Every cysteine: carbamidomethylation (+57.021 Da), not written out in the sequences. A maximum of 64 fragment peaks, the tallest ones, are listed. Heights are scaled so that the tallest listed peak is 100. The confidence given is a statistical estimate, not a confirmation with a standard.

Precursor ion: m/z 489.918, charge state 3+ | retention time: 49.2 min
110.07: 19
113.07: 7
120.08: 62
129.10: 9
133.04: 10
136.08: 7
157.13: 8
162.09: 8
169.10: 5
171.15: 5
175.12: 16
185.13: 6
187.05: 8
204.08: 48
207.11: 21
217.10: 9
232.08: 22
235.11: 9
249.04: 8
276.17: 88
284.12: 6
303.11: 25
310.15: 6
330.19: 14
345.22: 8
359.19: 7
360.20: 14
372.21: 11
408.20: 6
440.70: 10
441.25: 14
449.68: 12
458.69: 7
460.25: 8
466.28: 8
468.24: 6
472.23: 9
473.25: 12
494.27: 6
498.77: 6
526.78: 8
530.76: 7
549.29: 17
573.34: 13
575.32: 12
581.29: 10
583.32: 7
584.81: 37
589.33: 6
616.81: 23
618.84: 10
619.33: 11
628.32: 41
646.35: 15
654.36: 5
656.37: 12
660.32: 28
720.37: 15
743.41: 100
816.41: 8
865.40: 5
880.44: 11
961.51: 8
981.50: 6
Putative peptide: CAALATHPAALDTR
Assignment confidence: very high, 99%
Other possibilities: n/a
Explained intensity: 44%
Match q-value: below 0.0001
Protein match: Phenolphthiocerol/phthiocerol polyketide synthase subunit E (ppsE, P9WQE1)
Protein positions: 1197-1210
Organism: Mycobacterium tuberculosis
Observed mass: 1466.732 Da
Order not shown by the fragments: T6-H7, A10-D12
Peaks accounted for: y7 743.41; y2 276.17; a2 204.08; b3 303.11; b2 232.08; Imm-H 110.07; y1 175.12; y6 646.35; y5 575.32; y7^2 372.21; a1 133.04; y12^2 618.84; y10^2 526.78; int AL-CO 157.13; y11^2 583.32; int PAALD 468.24; y9 981.50; int ATH 310.15; int AL 185.13; y13^2 654.36; int PA 169.10
Probable second peptide in the scan: VCM[Oxidation]IDGLR/2 at m/z 490.24, with y3 345.22; y4 460.25; y5 573.34; y6 720.37

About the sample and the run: The sample analysed here came from Mycobacterium tuberculosis H37Rv. The sample was digested using trypsin. Instrument: Orbitrap Eclipse.